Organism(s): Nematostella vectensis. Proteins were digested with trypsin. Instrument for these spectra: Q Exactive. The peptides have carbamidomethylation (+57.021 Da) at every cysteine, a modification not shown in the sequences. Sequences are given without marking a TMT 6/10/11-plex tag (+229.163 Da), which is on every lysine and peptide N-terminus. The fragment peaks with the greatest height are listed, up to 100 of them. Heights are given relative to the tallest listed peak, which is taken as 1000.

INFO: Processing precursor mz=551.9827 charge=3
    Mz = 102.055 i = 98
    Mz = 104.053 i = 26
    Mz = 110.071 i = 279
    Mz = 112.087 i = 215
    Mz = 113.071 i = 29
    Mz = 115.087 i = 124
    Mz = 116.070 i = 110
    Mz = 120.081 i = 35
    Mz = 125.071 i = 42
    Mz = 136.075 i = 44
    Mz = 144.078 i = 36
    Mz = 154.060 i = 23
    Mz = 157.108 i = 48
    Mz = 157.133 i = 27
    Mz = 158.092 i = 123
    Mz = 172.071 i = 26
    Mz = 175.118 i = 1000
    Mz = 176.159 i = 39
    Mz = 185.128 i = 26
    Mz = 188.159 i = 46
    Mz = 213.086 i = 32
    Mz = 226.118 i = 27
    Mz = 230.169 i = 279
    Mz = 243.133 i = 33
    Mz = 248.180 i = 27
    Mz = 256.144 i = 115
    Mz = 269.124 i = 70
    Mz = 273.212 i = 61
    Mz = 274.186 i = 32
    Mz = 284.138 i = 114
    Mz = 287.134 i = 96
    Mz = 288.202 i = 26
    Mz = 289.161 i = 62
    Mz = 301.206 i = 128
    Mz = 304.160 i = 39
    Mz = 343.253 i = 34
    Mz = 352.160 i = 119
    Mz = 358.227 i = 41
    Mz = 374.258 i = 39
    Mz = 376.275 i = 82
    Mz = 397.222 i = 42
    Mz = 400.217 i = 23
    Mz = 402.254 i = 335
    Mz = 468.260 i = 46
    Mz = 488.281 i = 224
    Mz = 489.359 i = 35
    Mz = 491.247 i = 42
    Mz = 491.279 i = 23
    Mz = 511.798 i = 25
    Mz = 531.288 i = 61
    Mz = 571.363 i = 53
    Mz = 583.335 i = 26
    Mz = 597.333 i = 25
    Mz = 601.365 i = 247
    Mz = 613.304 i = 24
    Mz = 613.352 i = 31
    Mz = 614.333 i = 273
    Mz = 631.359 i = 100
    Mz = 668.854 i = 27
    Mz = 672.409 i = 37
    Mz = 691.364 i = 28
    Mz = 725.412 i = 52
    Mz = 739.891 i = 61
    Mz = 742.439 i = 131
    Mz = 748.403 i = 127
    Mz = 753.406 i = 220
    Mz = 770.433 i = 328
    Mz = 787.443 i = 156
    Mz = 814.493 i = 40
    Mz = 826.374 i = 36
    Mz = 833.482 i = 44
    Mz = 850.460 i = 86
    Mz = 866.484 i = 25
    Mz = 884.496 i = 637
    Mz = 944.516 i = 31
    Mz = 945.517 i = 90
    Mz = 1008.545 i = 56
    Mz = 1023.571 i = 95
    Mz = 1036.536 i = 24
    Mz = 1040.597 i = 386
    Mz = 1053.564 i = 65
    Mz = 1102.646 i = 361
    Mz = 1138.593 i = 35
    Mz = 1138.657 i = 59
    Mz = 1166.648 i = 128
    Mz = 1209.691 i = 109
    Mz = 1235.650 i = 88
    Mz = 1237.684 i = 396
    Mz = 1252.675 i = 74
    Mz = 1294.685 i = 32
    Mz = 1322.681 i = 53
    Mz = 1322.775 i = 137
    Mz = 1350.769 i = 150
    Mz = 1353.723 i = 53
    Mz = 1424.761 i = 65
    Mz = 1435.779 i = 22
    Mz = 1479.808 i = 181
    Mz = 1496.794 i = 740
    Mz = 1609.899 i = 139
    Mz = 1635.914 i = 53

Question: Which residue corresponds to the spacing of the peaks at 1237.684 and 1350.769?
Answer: The gap comes to 113.085. The residue that fits is leucine or isoleucine (L/I), residue mass 113.084.

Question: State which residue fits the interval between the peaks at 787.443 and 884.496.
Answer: Observed difference: 97.053. Matching residue: proline (P). Residue mass: 97.053.

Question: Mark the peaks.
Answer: 175.118 -> y1, 304.160 -> y2, 488.281 -> y4, 601.365 -> y5, 787.443 -> y6, 884.496 -> y7, 1040.597 -> y8, 1252.675 -> y10, 1353.723 -> y11, 301.206 -> b1, 402.254 -> b2, 614.333 -> b4, 770.433 -> b5, 1053.564 -> b7, 1166.648 -> b8, 1237.684 -> b9, 1350.769 -> b10, 1479.808 -> b11, 157.108 -> y1-H2O, 158.092 -> y1-NH3, 287.134 -> y2-NH3, 400.217 -> y3-NH3, 866.484 -> y7-H2O, 1023.571 -> y8-NH3, 511.798 -> y8-H2O++, 1138.593 -> y9-NH3, 1235.650 -> y10-NH3, 668.854 -> y11-NH3++, 753.406 -> b5-NH3, 850.460 -> b6-NH3, 1036.536 -> b7-NH3, 273.212 -> a1, 374.258 -> a2, 742.439 -> a5, 1138.657 -> a8, 1209.691 -> a9, 1322.775 -> a10, 157.133 -> LA-CO internal, 185.128 -> LA internal, 213.086 -> PD internal, 243.133 -> IE internal, 256.144 -> PW-CO internal, 284.138 -> PW internal, 397.222 -> PWL internal, 468.260 -> PWLA internal, 102.055 -> E immonium, 112.087 -> R-NH3 immonium, 230.169 -> tag ion

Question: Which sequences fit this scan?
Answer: ATPDRPWLAIER (confidence 99%)

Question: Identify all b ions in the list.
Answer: b1, b2, b4, b5, b7, b8, b9, b10 and b11.

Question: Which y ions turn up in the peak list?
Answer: y1, y2, y4, y5, y6, y7, y8, y10 and y11.

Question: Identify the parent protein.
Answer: Uncharacterized protein (NEMVEDRAFT_v1g208243, A7S831), residues 545 to 556.

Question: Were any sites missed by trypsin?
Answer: Zero.